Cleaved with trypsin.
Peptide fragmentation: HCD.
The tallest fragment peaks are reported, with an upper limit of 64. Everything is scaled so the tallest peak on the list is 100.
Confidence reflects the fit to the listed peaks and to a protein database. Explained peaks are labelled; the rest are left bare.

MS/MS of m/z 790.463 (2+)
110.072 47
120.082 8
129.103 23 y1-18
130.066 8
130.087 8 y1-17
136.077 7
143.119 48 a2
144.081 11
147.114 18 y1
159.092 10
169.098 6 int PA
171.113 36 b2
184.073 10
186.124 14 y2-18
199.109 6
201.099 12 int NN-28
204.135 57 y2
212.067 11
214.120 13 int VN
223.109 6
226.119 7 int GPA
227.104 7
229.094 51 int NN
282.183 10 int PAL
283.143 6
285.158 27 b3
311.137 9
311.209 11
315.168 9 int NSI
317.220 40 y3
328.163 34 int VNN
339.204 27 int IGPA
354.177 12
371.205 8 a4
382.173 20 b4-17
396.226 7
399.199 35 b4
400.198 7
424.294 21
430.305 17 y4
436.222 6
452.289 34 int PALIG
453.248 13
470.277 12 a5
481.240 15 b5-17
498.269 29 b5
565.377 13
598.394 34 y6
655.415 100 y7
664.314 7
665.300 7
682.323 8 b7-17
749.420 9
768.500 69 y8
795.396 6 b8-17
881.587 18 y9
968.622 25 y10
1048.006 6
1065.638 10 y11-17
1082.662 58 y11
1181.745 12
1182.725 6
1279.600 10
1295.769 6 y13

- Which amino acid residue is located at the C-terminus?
  K, that is, lysine.

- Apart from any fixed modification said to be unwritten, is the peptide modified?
  No reportable modification.

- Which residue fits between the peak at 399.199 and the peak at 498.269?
  gap=99.070; residue=valine (V); residue mass=99.068

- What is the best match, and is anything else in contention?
  #1 AVNNVNSIIGPALIGK (very high, 99%)

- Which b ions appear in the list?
  b2, b3, b4 and b5.

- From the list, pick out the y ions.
  y1, y2, y3, y4, y6, y7, y8, y9, y10, y11 and y13.

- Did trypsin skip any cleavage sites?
  The peptide contains none.